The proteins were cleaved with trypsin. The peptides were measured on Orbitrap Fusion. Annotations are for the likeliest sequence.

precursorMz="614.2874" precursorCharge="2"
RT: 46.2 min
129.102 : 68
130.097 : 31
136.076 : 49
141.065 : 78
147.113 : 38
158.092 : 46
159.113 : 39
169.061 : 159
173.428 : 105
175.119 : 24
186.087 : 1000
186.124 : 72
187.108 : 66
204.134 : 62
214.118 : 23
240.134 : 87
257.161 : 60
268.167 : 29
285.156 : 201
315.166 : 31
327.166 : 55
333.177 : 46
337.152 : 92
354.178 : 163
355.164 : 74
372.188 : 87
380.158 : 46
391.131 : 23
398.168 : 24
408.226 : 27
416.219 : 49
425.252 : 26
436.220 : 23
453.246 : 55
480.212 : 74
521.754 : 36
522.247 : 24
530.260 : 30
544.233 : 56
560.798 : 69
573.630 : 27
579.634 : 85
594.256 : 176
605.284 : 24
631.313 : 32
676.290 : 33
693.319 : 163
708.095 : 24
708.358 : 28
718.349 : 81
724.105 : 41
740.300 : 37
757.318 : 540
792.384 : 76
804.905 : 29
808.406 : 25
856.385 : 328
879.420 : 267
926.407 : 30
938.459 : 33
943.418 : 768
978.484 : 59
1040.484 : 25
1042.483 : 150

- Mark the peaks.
  147.113 -> y1+, 204.134 -> y2+, 333.177 -> y3+, 480.212 -> y4+, 594.256 -> y5+, 757.318 -> y6+, 856.385 -> y7+, 943.418 -> y8+, 1042.483 -> y9+, 186.087 -> b2+, 285.156 -> b3+, 372.188 -> b4+, 129.102 -> y1-H2O+, 186.124 -> y2-H2O+, 187.108 -> y2-NH3+, 315.166 -> y3-H2O+, 530.260 -> y5-CH4SO+, 693.319 -> y6-CH4SO+, 792.384 -> y7-CH4SO+, 879.420 -> y8-CH4SO+, 978.484 -> y9-CH4SO+, 169.061 -> b2-NH3+, 354.178 -> b4-H2O+, 355.164 -> b4-NH3+, 453.246 -> b5-H2O+, 158.092 -> a2+, 257.161 -> a3+, 605.284 -> prec-H2O++, 214.118 -> internal NV, 136.076 -> imm Y

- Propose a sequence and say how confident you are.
  ANVSVYNM[+15.9949]EGK (confidence 99%)

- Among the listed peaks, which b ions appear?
  b2, b3 and b4.